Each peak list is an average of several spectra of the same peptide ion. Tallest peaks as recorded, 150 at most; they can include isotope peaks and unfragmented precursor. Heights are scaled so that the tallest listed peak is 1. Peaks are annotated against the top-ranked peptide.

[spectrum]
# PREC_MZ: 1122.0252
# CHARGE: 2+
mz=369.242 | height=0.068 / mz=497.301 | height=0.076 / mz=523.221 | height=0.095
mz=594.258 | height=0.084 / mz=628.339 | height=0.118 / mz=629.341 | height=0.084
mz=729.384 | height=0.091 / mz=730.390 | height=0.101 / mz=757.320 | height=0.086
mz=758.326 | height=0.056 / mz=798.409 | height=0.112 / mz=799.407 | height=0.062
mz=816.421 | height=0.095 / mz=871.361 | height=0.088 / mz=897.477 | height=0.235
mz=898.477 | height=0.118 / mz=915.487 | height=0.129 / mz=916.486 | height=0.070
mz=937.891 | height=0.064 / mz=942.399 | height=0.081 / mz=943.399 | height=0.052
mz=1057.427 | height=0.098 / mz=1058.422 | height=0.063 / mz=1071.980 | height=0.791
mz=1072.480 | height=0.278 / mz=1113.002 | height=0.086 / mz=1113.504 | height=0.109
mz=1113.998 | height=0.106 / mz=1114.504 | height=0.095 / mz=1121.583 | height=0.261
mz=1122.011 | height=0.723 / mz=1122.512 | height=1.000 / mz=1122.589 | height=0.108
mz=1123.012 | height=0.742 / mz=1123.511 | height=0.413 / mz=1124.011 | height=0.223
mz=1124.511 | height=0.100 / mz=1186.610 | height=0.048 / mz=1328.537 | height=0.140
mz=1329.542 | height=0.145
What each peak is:
y4 523.221
y5 594.258
y6 757.320
y7 871.361
y8 942.399
y9 1057.427
y12 1328.537
y17++ 937.891
b4 369.242
b5 497.301
b6 628.339
b7 729.384
b8 816.421
b9 915.487
b12 1186.610
b8-H2O 798.409
b9-H2O 897.477
p-H2O++ 1113.002
p++ 1122.011
b6 M+1 629.341
y6 M+1 758.326
b8-H2O M+1 799.407
b9-H2O M+1 898.477
b9 M+1 916.486
y8 M+1 943.399
y9 M+1 1058.422
p-H2O++ M+1 1113.504
p-H2O++ M+2 1113.998
p-H2O++ M+3 1114.504
p++ M+1 1122.512
p++ M+2 1123.012
p++ M+3 1123.511
y12 M+1 1329.542
Putative peptide: VAVVQMTSVGDVDANYATC[Carbamidomethyl]SR (confidence 0.99)
Chemical formula: C92H151N27O34S2
Calculated mass: 2242.0358 Da
Matched intensity: 75%
Bonds covered: 12 of 20
Order not shown by the fragments: V1-V4, G10-V12, T18-R21

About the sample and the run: Sample organism: Zea mays. Fragmented by CID.